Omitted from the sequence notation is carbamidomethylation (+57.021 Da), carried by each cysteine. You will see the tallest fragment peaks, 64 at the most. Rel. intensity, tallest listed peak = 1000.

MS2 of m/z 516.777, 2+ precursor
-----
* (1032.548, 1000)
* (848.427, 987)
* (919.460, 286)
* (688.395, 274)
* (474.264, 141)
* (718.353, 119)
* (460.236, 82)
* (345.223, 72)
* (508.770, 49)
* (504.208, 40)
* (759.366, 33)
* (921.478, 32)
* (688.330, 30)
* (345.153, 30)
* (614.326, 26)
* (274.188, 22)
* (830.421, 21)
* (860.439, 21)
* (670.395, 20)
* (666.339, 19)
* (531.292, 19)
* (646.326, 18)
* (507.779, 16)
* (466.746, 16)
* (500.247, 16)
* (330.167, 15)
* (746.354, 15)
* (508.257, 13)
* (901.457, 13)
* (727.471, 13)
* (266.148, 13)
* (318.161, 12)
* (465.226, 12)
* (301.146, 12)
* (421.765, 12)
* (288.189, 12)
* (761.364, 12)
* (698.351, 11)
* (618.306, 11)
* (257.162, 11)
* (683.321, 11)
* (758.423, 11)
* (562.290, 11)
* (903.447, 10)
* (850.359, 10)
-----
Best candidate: LACK(hib)EAVR
ID confidence: 0.90
PTMs: hydroxyisobutyrylation on K4; Chemical formula: C43H77N13O14S; Calculated monoisotopic mass: 1031.5434 Da; Share of listed intensity explained: 85%; Cleavages seen: 6 of 7; Protein: T-complex protein 1 subunit alpha (Tcp1, P11983); Protein positions: 123-130; Taxon: Mus musculus; Precursor neutral mass: 1031.539 Da
Assignments: 257.162 y2-NH3; 274.188 y2; 345.153 b3; 345.223 y3; 460.236 y7++; 474.264 y4; 504.208 int(CK(hib)E); 508.257 precursor-NH3++; 670.395 y5-H2O; 688.330 b5; 688.395 y5; 759.366 b6; 830.421 y6-H2O; 848.427 y6; 901.457 y7-H2O; 919.460 y7; 1032.548 precursor

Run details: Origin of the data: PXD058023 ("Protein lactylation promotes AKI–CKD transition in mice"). Origin (species): Mus musculus. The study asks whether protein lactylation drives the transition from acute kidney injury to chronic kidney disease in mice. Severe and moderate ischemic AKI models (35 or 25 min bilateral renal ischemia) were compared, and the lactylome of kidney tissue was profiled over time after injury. Recorded for this sample: material: kidney. Digestion of the proteins employed trypsin. Instrument for these spectra: timsTOF Pro. Note that fragments of known charge are reported as if singly charged.